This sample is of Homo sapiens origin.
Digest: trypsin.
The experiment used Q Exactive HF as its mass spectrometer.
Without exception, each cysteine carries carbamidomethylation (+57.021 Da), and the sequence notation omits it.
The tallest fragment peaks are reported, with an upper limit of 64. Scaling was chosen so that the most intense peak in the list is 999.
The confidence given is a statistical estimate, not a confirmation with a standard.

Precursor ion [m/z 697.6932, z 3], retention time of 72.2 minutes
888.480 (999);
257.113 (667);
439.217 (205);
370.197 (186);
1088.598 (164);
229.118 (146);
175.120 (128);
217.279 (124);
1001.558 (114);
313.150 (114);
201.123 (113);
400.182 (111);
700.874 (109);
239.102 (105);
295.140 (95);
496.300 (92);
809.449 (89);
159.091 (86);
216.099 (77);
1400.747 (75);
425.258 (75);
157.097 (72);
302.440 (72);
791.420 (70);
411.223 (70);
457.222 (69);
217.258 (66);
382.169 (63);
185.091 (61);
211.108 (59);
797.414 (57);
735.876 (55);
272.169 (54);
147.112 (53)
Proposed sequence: [+42.0106]-VDLSFSPSQSLPASHAHLR
Estimated confidence: 85%
Lower-ranked matches: none found
Mods: acetylation on the N-terminus
Theoretical neutral mass: 2090.0545 Da
Mass error: +1.6 ppm
Organism: Homo sapiens
Neutral mass: 2090.058 Da
Peaks accounted for: 175.120: y(1); 425.258: y(3); 496.300: y(4); 791.420: y(7); 888.480: y(8); 1001.558: y(9); 1088.598: y(10); 1400.747: y(13); 700.874: y(13)(2+); 257.113: b(2); 370.197: b(3); 457.222: b(4); 735.876: y(14)-NH3(2+); 239.102: b(2)-H2O; 439.217: b(4)-H2O; 229.118: a(2); 157.097: int. SP-CO; 185.091: int. SP; 201.123: int. LS; 216.099: int. SQ; 295.140: int. PSQ-H2O; 313.150: int. PSQ; 400.182: int. SPSQ